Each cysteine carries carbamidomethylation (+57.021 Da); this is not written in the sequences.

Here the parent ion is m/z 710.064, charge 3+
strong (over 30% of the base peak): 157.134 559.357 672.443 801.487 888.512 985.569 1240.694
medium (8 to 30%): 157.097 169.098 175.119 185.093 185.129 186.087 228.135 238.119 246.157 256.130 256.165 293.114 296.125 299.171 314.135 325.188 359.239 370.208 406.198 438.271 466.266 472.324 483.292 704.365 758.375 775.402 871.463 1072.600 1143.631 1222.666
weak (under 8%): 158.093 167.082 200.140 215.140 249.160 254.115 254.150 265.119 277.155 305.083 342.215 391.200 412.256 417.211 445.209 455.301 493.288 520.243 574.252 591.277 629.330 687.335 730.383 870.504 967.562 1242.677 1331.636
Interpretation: AIANLYELPASPSELSLIAR (0.99)
Formula: C96H158N24O30 | Theoretical neutral mass: 2127.1576 Da | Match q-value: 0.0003 | From protein: Diphosphomevalonate decarboxylase (SMACR_03607, A0A8S8ZZ78) | Residues: 135-154 | Organism: Sordaria macrospora
Labelled peaks:
- 157.10: int SP-CO
- 157.13: a(2)
- 158.09: y(1)-NH3
- 167.08: int SP-H2O
- 169.10: int PA
- 175.12: y(1)
- 185.09: int SP
- 185.13: b(2)
- 186.09: int AN
- 200.14: int NL-CO
- 228.14: int NL
- 238.12: int PAS-H2O
- 246.16: y(2)
- 249.16: int LY-CO
- 256.13: int PAS
- 256.17: b(3)
- 265.12: int YE-CO
- 277.16: int LY
- 293.11: int YE
- 296.13: int PSE-H2O
- 299.17: int IAN
- 314.14: int PSE
- 342.22: y(3)-NH3
- 359.24: y(3)
- 370.21: b(4)
- 391.20: int NLY
- 406.20: int LYE
- 412.26: int IANL
- 455.30: y(4)-NH3
- 466.27: b(5)-NH3
- 472.32: y(4)
- 483.29: b(5)
- 493.29: y(9)^2
- 520.24: int NLYE
- 559.36: y(5)
- 629.33: b(6)-NH3
- 672.44: y(6)
- 758.38: b(7)-NH3
- 775.40: b(7)
- 801.49: y(7)
- 870.50: y(8)-H2O
- 871.46: b(8)-NH3
- 888.51: y(8)
- 967.56: y(9)-H2O
- 985.57: y(9)
- 1072.60: y(10)
- 1143.63: y(11)
- 1240.69: y(12)

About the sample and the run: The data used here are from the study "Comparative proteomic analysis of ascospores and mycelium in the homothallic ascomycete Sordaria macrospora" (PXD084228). Sample organism: Sordaria macrospora. The study compares the proteomes of wild-type Sordaria macrospora sexual spores (ascospores) and vegetative mycelium to understand spore stress resistance. Three biological replicates per stage were analysed by label-free quantitative LC-MS after gel fractionation of each sample. Experimental condition: genotype: wild type; medium: SWG medium. The digesting enzyme was trypsin. Data were collected with HCD fragmentation on Q Exactive HF.